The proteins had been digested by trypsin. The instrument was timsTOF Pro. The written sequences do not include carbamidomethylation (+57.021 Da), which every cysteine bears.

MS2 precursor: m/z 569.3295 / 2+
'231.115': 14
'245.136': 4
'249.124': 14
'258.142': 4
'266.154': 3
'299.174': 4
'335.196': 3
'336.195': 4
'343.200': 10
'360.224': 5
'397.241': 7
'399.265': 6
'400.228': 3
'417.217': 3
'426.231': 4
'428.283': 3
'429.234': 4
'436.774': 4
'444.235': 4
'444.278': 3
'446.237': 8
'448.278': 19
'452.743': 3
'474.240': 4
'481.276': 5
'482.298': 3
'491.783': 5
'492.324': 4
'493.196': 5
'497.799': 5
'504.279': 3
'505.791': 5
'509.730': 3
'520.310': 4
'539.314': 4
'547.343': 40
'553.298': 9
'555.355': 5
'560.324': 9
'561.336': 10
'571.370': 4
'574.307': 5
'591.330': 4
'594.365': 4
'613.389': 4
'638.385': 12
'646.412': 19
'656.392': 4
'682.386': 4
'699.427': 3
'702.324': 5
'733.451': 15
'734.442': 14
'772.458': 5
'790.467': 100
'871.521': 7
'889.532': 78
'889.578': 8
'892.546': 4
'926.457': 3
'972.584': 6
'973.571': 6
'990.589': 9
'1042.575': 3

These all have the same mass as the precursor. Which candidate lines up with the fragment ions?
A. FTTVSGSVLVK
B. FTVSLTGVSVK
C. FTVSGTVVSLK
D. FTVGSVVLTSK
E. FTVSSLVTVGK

D.

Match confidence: 99%
Identified fragments: 790.467 = y8; 889.532 = y9; 547.343 = y5; 448.278 = y4; 646.412 = y6; 733.451 = y7; 249.124 = b2; 231.115 = b2-18; 343.200 = internal VGSV; 560.324 = precursor-18^2; 990.589 = y10; 871.521 = y9-18; 972.584 = y10-18; 973.571 = y10-17; 772.458 = y8-18; 474.240 = b5-18; 335.196 = y3